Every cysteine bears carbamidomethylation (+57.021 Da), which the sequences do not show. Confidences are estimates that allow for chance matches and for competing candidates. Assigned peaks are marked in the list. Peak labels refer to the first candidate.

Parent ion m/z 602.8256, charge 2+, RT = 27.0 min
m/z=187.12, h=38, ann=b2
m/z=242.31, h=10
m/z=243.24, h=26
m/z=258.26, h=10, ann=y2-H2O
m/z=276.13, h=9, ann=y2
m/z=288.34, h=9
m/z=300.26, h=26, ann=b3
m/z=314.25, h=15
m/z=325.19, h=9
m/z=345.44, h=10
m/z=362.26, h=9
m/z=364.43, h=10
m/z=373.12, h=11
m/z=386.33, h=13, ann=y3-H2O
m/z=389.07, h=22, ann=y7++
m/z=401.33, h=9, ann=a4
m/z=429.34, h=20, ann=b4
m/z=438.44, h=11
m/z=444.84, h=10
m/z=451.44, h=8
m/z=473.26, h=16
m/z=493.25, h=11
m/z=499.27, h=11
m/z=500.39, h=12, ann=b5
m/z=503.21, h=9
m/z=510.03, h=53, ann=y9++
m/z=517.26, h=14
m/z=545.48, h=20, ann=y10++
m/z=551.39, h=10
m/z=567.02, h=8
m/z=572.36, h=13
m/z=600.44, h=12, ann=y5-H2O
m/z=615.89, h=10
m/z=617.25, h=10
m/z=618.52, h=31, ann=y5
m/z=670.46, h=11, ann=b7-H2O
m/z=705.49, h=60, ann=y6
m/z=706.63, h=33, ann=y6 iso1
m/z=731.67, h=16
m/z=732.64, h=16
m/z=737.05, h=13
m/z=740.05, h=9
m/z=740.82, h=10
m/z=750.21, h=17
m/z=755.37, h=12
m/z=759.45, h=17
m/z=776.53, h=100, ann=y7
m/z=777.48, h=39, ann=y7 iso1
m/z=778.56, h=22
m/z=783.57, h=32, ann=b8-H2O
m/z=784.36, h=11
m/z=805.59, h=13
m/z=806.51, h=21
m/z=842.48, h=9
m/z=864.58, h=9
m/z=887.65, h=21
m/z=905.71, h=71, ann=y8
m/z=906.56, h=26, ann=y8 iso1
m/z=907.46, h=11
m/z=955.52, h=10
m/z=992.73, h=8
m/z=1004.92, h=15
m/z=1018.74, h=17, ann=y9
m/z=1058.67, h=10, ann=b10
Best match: DALEASTLKEK, 99%
PTMs: none
Formula: C51H89N13O20
Mass error: +1.6 ppm
Cleavages seen: 8 of 10
From protein: Coiled-coil domain containing 183 (A0A4X1SEE0)

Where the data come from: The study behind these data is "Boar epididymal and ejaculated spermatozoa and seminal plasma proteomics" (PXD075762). The sample originates from Sus scrofa domesticus. Sample details: strain: Pietrain; material: epididymal spermatozoa; health: mature fertile; fraction: gel band 19; extract: SDS extraction, SDS-PAGE in-gel tryptic digest. Digestion: trypsin. MS instrument: LTQ Orbitrap Velos | fragmentation: CID. The fragment scans are low resolution (about ±0.5 m/z).